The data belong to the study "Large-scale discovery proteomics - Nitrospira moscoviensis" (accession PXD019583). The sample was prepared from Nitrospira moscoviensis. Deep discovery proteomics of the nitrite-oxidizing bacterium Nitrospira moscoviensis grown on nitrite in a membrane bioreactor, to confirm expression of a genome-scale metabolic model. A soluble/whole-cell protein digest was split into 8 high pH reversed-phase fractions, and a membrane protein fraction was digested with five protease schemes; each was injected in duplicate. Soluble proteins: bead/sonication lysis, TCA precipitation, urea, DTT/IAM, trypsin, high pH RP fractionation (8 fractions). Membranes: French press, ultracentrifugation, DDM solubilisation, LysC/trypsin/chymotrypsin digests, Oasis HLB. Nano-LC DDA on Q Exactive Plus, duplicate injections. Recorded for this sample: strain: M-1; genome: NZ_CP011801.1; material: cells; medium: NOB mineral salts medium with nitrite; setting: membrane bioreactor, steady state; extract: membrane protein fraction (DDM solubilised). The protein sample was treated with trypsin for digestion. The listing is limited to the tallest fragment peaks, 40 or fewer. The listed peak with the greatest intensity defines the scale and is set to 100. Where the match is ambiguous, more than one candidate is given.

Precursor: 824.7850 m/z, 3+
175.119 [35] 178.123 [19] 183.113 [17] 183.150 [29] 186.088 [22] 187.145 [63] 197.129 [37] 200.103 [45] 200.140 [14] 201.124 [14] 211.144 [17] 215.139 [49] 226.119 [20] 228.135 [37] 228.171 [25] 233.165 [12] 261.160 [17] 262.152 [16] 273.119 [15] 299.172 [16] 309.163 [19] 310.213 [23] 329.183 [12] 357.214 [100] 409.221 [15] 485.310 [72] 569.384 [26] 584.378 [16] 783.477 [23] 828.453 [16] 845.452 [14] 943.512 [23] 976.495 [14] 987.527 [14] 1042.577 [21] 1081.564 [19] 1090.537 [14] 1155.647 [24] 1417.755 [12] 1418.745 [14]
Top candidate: LTINMVDRVLFDSGQAQVKPAGL [very likely]
Molecular formula: C109H182N30O33S
Calculated monoisotopic mass: 2471.3206 Da
Precursor error: +5.1 ppm
Backbone bonds with an ion: 8 of 22
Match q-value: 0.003
From protein: OmpA-like domain-containing protein (NITMOv2_2507, A0A0K2GD97)
Residues: 382-404
Taxon: Nitrospira moscoviensis
Observed mass: 2471.333 Da
Labelled peaks:
175.119 [35](?) 178.123 [19](?) 183.113 [17](?) 183.150 [29](?) 186.088 [22](int. GQ) 187.145 [63](a2) 197.129 [37](b2-H2O) 200.103 [45](int. QA) 200.140 [14](int. IN-CO) 201.124 [14](?) 211.144 [17](?) 215.139 [49](b2) 226.119 [20](int. PAG) 228.135 [37](int. IN) 228.171 [25](int. VK) 233.165 [12](int. LF-CO) 261.160 [17](int. LF) 262.152 [16](?) 273.119 [15](int. SGQ) 299.172 [16](int. AQV) 309.163 [19](?) 310.213 [23](b3-H2O) 329.183 [12](int. TIN) 357.214 [100](y4) 409.221 [15](?) 485.310 [72](y5) 569.384 [26](?) 584.378 [16](y6) 783.477 [23](y8) 828.453 [16](?) 845.452 [14](?) 943.512 [23](b8) 976.495 [14](?) 987.527 [14](?) 1042.577 [21](b9) 1081.564 [19](?) 1090.537 [14](?) 1155.647 [24](?) 1417.755 [12](b12) 1418.745 [14](?)